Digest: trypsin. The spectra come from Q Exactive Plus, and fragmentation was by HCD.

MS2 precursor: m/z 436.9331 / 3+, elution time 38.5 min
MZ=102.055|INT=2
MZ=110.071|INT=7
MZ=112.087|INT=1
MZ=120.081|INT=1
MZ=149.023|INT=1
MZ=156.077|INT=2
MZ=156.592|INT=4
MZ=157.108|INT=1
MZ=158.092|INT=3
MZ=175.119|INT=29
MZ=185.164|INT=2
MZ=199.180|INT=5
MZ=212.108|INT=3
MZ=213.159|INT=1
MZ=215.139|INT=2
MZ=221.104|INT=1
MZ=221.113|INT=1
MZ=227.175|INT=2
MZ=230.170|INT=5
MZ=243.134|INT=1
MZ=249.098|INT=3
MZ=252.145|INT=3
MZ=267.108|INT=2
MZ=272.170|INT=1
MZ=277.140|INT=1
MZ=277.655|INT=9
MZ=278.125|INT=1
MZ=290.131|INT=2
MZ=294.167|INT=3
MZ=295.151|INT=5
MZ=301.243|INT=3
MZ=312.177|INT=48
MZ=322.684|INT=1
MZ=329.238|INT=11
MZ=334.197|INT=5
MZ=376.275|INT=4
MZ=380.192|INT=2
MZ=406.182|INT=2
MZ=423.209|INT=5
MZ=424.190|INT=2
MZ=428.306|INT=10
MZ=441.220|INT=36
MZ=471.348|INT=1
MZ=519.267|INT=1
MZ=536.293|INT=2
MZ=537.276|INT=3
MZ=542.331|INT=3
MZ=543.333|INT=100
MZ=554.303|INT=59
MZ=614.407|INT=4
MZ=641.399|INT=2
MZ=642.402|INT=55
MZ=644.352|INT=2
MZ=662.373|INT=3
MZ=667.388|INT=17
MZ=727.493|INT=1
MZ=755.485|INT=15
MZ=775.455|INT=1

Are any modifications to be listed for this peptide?
Yes. Reportable: a TMT 6/10/11-plex tag on the N-terminus.

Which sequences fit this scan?
(+229.16)-VVDVLLEHR
Confidence: confident

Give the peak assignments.
102.06 -> Imm-E, 110.07 -> Imm-H, 112.09 -> Imm-R-NH3, 156.59 -> y2^2, 157.11 -> y1-H2O, 158.09 -> y1-NH3, 175.12 -> y1, 185.16 -> int VL-CO, 199.18 -> int LL-CO, 212.11 -> y3-H2O^2, 213.16 -> int VL, 215.14 -> int LE-CO, 221.11 -> y3^2, 227.18 -> int LL, 230.17 -> intact tag, 243.13 -> int LE, 249.10 -> int EH-H2O, 267.11 -> int EH, 277.66 -> y4^2, 294.17 -> y2-H2O, 295.15 -> y2-NH3, 301.24 -> a1, 312.18 -> y2, 329.24 -> b1, 334.20 -> y5^2, 380.19 -> int LEH, 423.21 -> y3-H2O, 424.19 -> y3-NH3, 428.31 -> b2, 441.22 -> y3, 536.29 -> y4-H2O, 537.28 -> y4-NH3, 543.33 -> b3, 554.30 -> y4, 614.41 -> a4, 642.40 -> b4, 667.39 -> y5, 727.49 -> a5, 755.49 -> b5

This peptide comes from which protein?
Phosphate starvation-inducible protein PhoH (DQK91_19915, A0A6P1ZCR4), residues 57 to 65.

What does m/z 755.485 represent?
The ion b5 accounts for m/z 755.485: the first 5 residues (VVDVL), charge 1+.

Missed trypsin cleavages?
Count: 0.